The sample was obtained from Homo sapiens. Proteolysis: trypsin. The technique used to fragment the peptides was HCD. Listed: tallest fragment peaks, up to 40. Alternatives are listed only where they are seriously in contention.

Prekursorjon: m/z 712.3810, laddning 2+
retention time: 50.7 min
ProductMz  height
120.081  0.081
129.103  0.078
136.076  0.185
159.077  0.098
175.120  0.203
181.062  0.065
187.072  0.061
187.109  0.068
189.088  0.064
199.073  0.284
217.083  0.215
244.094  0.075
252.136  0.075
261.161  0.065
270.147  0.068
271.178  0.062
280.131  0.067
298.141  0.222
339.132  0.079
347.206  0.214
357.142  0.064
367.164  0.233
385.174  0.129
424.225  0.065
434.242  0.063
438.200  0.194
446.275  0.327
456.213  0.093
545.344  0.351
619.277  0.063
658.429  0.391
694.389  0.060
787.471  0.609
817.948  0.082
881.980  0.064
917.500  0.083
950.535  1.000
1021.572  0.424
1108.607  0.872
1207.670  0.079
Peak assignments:
m/z 136.076: imm. Y
m/z 159.077: internal SA
m/z 175.120: y1
m/z 187.109: internal SV
m/z 189.088: a2
m/z 199.073: b2-H2O
m/z 217.083: b2
m/z 298.141: b3-H2O
m/z 347.206: y3
m/z 385.174: b4-H2O
m/z 446.275: y4
m/z 456.213: b5-H2O
m/z 545.344: y5
m/z 619.277: b6-H2O
m/z 658.429: y6
m/z 787.471: y7
m/z 950.535: y8
m/z 1021.572: y9
m/z 1108.607: y10
m/z 1207.670: y11
Peptide candidates:
* ESVSAYELVVTAR, near certain
Modified residues: none
Elemental formula: C62H102N16O22
Monoisotopic mass: 1422.7355 Da
Intensity explained: 78%
Residues whose order the peaks leave open: E1-S2, T11-A12